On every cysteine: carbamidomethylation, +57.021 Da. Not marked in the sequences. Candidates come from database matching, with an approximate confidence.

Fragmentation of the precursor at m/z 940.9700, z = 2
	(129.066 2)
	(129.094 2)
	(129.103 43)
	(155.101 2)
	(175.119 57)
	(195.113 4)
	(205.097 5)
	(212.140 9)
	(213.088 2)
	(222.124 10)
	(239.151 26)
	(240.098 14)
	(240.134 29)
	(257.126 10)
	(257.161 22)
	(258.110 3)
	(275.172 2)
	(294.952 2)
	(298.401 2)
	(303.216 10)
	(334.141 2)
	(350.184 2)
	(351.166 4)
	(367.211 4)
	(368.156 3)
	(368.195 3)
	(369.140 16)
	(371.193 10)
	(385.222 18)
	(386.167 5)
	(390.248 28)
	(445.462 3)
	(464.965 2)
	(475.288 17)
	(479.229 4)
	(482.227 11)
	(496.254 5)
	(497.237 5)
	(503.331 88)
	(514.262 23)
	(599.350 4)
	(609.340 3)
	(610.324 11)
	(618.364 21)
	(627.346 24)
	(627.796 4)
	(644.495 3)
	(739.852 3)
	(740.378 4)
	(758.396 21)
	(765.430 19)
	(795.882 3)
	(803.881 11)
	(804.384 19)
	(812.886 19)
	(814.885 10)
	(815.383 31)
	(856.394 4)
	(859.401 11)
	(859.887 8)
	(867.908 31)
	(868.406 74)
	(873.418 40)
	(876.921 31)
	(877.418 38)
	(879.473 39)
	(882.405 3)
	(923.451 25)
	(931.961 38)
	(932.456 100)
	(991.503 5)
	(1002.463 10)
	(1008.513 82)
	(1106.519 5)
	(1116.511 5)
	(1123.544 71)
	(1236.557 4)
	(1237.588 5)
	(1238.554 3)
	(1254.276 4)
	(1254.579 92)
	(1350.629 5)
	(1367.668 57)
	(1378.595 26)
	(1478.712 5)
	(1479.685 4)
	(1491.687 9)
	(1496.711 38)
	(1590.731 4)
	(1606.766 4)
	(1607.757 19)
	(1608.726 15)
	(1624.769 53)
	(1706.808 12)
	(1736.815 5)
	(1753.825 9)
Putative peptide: KQQELMDENFDLSKR (prob. 0.99)
Formula: C79H129N23O28S; Calculated monoisotopic mass: 1879.9098 Da; Error: +8.3 ppm; Intensity explained: 83%; Backbone bonds with an ion: 14 of 14; Source protein: Calcium-binding and coiled-coil domain-containing protein 2 (CALCOCO2, Q13137); Residues: 299-313; Protein's organism: Homo sapiens; Residues the ladder does not order: none
Fragment annotation:
* 175.119 = y1
* 239.151 = b2-H2O
* 240.098 = internal-QE-H2O
* 240.134 = b2-NH3
* 257.126 = internal-QQ
* 257.161 = b2
* 258.110 = internal-QE
* 303.216 = y2
* 367.211 = b3-H2O
* 368.156 = internal-QQE-H2O
* 368.195 = b3-NH3
* 371.193 = internal-QEL
* 385.222 = b3
* 386.167 = internal-QQE
* 390.248 = y3
* 496.254 = b4-H2O
* 497.237 = b4-NH3
* 503.331 = y4
* 514.262 = b4
* 599.350 = a5
* 609.340 = b5-H2O
* 610.324 = b5-NH3
* 618.364 = y5
* 627.346 = b5
* 627.796 = y10++
* 739.852 = y12-H2O++
* 740.378 = b6-H2O
* 758.396 = b6
* 765.430 = y6
* 803.881 = y13-H2O++
* 804.384 = y13-NH3++
* 812.886 = y13++
* 856.394 = b7-NH3
* 867.908 = y14-H2O++
* 868.406 = y14-NH3++
* 873.418 = b7
* 876.921 = y14++
* 877.418 = y14++ 13C
* 879.473 = y7
* 931.961 = precursor-H2O++
* 932.456 = precursor-NH3++
* 1002.463 = b8
* 1008.513 = y8
* 1106.519 = y9-NH3
* 1116.511 = b9
* 1123.544 = y9
* 1236.557 = y10-H2O
* 1254.579 = y10
* 1350.629 = y11-NH3
* 1367.668 = y11
* 1378.595 = b11
* 1478.712 = y12-H2O
* 1479.685 = y12-NH3
* 1491.687 = b12
* 1496.711 = y12
* 1606.766 = y13-H2O
* 1607.757 = y13-NH3
* 1624.769 = y13
* 1706.808 = b14

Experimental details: Organism: Homo sapiens. Digestion protease: trypsin. Fragmentation type: HCD.